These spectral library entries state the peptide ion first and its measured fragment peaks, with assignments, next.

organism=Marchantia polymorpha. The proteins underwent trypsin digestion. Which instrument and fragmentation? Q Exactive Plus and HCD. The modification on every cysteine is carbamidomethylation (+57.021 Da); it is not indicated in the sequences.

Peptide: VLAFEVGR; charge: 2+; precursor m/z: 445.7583
120.081:52 F immonium;
129.102:24;
143.118:23;
147.113:35;
149.045:25;
157.133:37 int. LA-CO;
167.054:36;
175.119:50 y(1);
185.129:30 int. LA;
185.164:667 a(2);
191.118:54 int. AF-CO;
197.128:31;
213.159:333 b(2);
215.113:20 y(2)-NH3;
219.113:39 int. AF;
229.119:13 int. EV;
232.140:31 y(2);
277.118:19 int. FE;
284.195:63 b(3);
294.180:15;
304.163:19 y(5)^2+;
314.181:23 y(3)-NH3;
331.208:128 y(3);
340.150:19;
341.018:27;
342.998:14;
348.154:43 int. AFE;
351.200:37;
359.027:241;
437.244:73 precursor-NH3^2+;
460.249:132 y(4);
464.285:19;
535.320:17;
580.306:27;
607.318:290 y(5);
650.352:51;
661.337:13;
678.355:999 y(6);
719.422:18;
791.438:168 y(7)
Confidence: 99%